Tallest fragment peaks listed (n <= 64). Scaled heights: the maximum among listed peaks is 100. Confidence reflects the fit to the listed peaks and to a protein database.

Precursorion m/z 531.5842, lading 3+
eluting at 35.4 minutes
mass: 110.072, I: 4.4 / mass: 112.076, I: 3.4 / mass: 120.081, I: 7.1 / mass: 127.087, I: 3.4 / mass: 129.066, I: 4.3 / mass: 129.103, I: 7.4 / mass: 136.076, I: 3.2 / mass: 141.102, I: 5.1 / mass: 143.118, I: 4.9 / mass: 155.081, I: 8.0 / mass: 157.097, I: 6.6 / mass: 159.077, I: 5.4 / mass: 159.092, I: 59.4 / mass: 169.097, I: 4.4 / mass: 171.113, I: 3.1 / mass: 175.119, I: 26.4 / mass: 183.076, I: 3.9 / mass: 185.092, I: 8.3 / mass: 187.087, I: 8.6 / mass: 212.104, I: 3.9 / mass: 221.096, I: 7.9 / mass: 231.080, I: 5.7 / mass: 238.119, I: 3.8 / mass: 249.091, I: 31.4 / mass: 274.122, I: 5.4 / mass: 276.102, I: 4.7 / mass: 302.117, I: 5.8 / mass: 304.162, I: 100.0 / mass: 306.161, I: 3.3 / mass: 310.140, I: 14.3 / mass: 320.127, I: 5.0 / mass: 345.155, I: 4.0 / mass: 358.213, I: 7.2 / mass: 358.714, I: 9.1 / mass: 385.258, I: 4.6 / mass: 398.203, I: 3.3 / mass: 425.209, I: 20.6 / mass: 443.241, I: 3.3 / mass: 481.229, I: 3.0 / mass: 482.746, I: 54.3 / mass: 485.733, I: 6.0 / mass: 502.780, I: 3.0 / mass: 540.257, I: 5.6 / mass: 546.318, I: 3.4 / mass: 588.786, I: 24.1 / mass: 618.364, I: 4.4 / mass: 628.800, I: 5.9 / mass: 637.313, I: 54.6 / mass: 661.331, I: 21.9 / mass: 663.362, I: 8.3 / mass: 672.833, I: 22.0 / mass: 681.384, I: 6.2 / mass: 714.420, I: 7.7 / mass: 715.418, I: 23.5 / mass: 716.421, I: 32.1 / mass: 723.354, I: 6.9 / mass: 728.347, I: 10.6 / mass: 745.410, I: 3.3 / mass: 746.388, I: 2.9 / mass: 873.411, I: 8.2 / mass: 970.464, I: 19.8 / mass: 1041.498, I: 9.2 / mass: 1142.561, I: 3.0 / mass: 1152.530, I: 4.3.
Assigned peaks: 120.081 -> immonium F, 141.102 -> internal AP-CO, 169.097 -> internal AP, 175.119 -> y1, 185.092 -> b2-CH4SO, 221.096 -> a2, 231.080 -> b2-H2O, 249.091 -> b2, 302.117 -> b3-H2O, 304.162 -> y2, 310.140 -> internal PPD, 320.127 -> b3, 425.209 -> y10³⁺, 482.746 -> y7²⁺, 540.257 -> y8²⁺, 588.786 -> y9²⁺, 628.800 -> y10-NH3²⁺, 637.313 -> y10²⁺, 672.833 -> y11²⁺, 723.354 -> y12²⁺
Candidate: M[+15.9949]TAPPDLREFDER
Chance of being right: 99%
Precursor error: +0.4 ppm | Intensity explained: 54% | Species: Frankia alni | Observed mass: 1591.731 Da

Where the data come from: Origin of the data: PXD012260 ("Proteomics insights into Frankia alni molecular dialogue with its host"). The material is from Frankia alni ACN14a. Recorded for this sample: strain: ACN14a. Peptides were produced with trypsin as the protease. MS instrument: Q Exactive.